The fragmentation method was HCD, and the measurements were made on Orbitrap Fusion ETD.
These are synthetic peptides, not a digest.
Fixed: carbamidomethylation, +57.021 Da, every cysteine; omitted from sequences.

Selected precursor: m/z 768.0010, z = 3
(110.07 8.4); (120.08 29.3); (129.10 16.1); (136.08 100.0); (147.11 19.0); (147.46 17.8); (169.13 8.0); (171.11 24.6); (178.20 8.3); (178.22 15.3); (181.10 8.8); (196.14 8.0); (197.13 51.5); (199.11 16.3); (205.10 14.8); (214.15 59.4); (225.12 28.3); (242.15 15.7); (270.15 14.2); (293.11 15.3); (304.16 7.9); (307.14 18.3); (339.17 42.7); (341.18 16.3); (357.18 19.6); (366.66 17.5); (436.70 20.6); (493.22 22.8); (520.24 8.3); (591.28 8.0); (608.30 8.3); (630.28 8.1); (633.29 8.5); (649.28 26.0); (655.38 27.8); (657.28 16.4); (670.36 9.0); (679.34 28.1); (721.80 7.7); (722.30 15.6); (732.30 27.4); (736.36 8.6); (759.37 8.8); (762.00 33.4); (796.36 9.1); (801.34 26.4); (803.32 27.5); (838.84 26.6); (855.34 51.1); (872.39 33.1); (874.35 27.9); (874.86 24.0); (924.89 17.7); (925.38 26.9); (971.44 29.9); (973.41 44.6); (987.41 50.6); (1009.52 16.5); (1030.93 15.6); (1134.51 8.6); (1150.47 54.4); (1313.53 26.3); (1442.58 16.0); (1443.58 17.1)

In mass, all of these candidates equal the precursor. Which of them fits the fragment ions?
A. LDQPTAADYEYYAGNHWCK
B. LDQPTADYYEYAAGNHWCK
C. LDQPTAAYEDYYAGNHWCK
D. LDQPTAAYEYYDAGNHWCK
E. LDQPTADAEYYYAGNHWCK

The answer is D, LDQPTAAYEYYDAGNHWCK. Count the b and y ions that match: 13 for A, 12 for B, 17 for C, 19 for D and 12 for E.

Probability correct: 95%
Peaks accounted for: 136.08 immonium Y | 1150.47 y9 | 855.34 y7-NH3 | 987.41 y8 | 973.41 y16++ | 339.17 b3-H2O | 762.00 precursor-H2O+++ | 872.39 y7 | 971.44 b9-H2O | 679.34 b7-H2O | 874.35 y14++ | 803.32 y12++ | 925.38 y15++ isotope | 838.84 y13++ | 801.34 y6 | 1313.53 y10 | 649.28 y16+++ | 171.11 internal PT-CO | 874.86 y14++ isotope | 493.22 y3 | 436.70 y7++ | 357.18 b3 | 147.11 y1 | 307.14 y2 | 924.89 y15++ | 1443.58 y11 isotope | 657.28 y10++ | 199.11 internal PT | 341.18 internal PTAA | 129.10 y1-H2O | 1442.58 y11 | 293.11 internal YE | 270.15 internal PTA | 181.10 internal PT-H2O | 1134.51 b10-H2O | 633.29 internal PTAAYE | 110.07 immonium H | 608.30 b6-H2O | 630.28 y4 | 721.80 y11++